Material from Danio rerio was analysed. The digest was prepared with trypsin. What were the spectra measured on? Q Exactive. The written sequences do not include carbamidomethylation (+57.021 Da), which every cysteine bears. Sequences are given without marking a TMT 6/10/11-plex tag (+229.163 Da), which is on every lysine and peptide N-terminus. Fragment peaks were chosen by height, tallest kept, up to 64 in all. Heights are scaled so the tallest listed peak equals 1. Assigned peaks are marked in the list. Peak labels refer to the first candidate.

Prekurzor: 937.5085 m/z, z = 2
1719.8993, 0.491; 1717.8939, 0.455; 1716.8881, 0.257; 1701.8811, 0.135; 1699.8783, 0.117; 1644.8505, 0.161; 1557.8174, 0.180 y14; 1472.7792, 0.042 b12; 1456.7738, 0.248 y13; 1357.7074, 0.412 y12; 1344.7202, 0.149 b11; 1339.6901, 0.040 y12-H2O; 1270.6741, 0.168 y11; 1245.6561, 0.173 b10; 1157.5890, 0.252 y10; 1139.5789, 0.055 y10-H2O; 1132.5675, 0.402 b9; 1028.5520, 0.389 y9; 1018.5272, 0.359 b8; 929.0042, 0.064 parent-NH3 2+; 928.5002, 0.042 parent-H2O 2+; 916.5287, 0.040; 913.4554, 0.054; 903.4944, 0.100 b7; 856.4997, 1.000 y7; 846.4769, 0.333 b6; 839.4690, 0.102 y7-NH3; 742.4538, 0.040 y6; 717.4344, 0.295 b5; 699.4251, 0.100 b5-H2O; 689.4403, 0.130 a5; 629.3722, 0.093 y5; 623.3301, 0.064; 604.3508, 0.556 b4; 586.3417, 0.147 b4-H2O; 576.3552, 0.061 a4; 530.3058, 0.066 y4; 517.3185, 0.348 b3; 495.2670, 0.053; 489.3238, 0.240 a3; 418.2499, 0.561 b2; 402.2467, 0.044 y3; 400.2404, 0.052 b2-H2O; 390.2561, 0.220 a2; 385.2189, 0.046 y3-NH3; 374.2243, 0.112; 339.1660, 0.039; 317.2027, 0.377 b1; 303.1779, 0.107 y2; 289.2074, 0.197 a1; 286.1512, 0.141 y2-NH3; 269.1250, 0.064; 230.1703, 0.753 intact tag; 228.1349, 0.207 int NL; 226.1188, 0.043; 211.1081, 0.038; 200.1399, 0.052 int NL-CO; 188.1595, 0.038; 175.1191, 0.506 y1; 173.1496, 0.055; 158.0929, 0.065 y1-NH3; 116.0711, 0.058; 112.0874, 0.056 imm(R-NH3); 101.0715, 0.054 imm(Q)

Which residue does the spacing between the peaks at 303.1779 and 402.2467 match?
The gap is 99.0688, which matches valine (V), residue mass 99.0684.

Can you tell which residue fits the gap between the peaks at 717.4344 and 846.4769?
Gap of 129.0425 observed, consistent with residue mass 129.0426 for glutamate (E).

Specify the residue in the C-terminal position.
Arginine (R).

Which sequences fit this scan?
STVSLEGDNLVQVQR (99%)

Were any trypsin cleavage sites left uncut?
It has none.